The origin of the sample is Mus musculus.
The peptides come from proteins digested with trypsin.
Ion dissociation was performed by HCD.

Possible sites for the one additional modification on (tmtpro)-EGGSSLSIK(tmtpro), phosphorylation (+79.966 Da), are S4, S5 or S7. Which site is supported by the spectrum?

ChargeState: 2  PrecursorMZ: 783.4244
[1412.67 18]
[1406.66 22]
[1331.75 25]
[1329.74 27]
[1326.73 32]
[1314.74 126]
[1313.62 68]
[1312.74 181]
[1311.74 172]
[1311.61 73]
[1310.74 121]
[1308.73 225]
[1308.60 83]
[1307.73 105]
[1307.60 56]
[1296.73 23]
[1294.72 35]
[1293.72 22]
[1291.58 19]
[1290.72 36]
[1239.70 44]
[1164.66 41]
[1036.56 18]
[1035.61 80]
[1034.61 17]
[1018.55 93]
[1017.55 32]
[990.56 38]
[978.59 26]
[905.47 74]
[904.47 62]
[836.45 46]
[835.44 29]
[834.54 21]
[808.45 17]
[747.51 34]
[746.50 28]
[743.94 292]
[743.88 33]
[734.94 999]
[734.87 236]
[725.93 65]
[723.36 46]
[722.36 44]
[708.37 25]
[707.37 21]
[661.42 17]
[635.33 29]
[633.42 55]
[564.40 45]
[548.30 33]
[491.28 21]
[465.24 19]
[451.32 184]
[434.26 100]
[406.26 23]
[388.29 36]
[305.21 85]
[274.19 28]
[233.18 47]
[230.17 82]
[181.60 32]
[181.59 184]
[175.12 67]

S7 fits b5 at 722.36 and b6 at 835.44; the alternative, S5, fails to. Putting the modification on S7 matches b4 at 635.33, b5 at 722.36 and b6 at 835.44; putting it on S4 does not. Assigned site S7: (tmtpro)-EGGSSLS(ph)IK(tmtpro).

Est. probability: 0.99
Assignments:
* 451.32 = y1 +K(tmtpro)
* 564.40 = y2 +I
* 1018.55 = y6
* 434.26 = b1 +(tmtpro)-E
* 491.28 = b2 +G
* 548.30 = b3 +G
* 635.33 = b4 +S
* 722.36 = b5 +S
* 835.44 = b6 +L
* 633.42 = y3-98
* 746.50 = y4-98
* 1034.61 = y8-98
* 904.47 = b7-98
* 1017.55 = b8-98
* 406.26 = a1
* 305.21 = whole tag